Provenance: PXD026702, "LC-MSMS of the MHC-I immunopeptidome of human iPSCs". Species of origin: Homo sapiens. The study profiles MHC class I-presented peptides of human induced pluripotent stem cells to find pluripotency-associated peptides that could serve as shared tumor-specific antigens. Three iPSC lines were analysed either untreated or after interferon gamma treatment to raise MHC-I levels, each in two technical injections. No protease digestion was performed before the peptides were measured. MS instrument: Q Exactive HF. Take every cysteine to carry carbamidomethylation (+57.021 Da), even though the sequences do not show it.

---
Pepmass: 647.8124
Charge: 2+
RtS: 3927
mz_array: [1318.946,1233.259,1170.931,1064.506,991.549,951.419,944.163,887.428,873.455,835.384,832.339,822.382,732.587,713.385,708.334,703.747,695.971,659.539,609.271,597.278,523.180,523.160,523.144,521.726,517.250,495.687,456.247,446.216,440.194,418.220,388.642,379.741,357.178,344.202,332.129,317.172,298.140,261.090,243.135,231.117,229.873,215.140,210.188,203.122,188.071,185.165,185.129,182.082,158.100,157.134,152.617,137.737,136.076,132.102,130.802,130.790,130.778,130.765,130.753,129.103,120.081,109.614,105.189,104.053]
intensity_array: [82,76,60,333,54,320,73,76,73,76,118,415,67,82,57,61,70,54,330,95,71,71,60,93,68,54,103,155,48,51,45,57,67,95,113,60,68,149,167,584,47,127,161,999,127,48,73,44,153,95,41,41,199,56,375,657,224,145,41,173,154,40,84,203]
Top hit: MVLENVKEM(ox)W [high, 99%]
PTMs: oxidation on M9; Monoisotopic mass: 1293.6097 Da; Mass error: +0.4 ppm; Share of listed intensity explained: 40%; Bonds covered: 5 of 9; Source protein: Small nuclear ribonucleoprotein Sm D2 (SNRPD2, P62316); Residues: 65-74; Species: Homo sapiens
Ion assignments:
609.271: y4
708.334: y5
822.382: y6
951.419: y7
1064.506: y8
231.117: b2
344.202: b3
887.428: y7-CH4SO
203.122: a2
357.178: int LEN
456.247: int VLEN
104.053: M immonium